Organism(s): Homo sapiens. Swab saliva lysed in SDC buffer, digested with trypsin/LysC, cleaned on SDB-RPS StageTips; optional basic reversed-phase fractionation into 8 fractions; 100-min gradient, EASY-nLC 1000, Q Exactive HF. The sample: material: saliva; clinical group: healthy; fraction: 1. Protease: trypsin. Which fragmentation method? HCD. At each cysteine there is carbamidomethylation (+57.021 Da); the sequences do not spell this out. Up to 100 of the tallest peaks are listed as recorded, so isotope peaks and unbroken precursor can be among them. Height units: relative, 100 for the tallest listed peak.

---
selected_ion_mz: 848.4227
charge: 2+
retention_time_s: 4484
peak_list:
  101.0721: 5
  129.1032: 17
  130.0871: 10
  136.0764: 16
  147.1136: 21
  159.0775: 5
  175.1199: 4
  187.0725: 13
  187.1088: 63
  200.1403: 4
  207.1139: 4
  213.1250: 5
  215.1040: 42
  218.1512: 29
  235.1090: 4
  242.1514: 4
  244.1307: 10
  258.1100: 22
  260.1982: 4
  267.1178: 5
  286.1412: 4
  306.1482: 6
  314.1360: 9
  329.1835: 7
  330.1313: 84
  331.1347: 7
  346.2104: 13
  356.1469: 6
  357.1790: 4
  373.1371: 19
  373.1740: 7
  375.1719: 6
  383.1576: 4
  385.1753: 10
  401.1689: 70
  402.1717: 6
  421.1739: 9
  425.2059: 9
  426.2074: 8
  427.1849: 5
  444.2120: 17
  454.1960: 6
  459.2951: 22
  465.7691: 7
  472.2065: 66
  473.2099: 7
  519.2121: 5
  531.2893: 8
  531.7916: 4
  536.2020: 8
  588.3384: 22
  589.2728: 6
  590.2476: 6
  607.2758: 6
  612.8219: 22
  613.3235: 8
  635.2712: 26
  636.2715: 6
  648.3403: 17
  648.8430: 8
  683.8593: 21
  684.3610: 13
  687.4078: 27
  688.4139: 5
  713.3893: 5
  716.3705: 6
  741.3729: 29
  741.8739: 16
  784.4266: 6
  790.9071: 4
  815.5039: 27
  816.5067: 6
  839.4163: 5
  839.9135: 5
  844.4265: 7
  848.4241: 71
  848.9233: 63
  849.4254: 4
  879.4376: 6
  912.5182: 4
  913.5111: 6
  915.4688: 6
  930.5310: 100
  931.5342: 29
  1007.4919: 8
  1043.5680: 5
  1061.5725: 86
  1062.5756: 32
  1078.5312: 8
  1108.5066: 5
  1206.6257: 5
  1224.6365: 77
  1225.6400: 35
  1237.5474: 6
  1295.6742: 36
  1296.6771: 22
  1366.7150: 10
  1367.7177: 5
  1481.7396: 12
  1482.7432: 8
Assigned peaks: 101.0721: Imm-Q | 129.1032: y1-18 | 130.0871: y1-17 | 136.0764: Imm-Y | 147.1136: y1 | 159.0775: internal-DA-28 | 187.0725: internal-DA | 187.1088: a2 | 200.1403: y2-18 | 207.1139: internal-AY-28 | 215.1040: b2 | 218.1512: y2 | 235.1090: internal-AY | 242.1514: internal-LQ | 244.1307: internal-N(deam)K | 258.1100: internal-DAA | 286.1412: internal-VDA | 306.1482: internal-AAY | 329.1835: y3-17 | 330.1313: b3 | 331.1347: b3 13C | 346.2104: y3 | 357.1790: internal-VDAA | 373.1740: a4 | 375.1719: internal-MN(deam)K | 383.1576: b4-18 | 401.1689: b4 | 402.1717: b4 13C | 421.1739: internal-DAAY | 444.2120: a5 | 454.1960: b5-18 | 459.2951: y4 | 465.7691: y8(2+) | 472.2065: b5 | 473.2099: b5 13C | 531.2893: y9(2+) | 531.7916: y9(2+) 13C | 588.3384: y5 | 607.2758: a6 | 612.8219: y10(2+) | 613.3235: y10(2+) 13C | 635.2712: b6 | 636.2715: b6 13C | 648.3403: y11(2+) | 648.8430: y11(2+) 13C | 683.8593: y12(2+) | 684.3610: y12(2+) 13C | 687.4078: y6 | 688.4139: y6 13C | 741.3729: y13(2+) | 741.8739: y13(2+) 13C | 790.9071: y14(2+) | 815.5039: y7 | 816.5067: y7 13C | 839.4163: parent-18(2+) | 839.9135: parent-18(2+) 13C | 848.4241: parent(2+) | 848.9233: parent(2+) 13C | 849.4254: parent(2+) 13C2 | 912.5182: y8-18 | 913.5111: y8-17 | 930.5310: y8 | 931.5342: y8 13C | 1043.5680: y9-18 | 1061.5725: y9 | 1062.5756: y9 13C | 1108.5066: b10 | 1206.6257: y10-18 | 1224.6365: y10 | 1225.6400: y10 13C | 1237.5474: b11 | 1295.6742: y11 | 1296.6771: y11 13C | 1366.7150: y12 | 1367.7177: y12 13C | 1481.7396: y13 | 1482.7432: y13 13C
Candidate: DVDAAYMN(deam)KVELQAK (almost certain)
Backbone bonds with an ion: 14 of 14; Order not fixed by the main ion series: none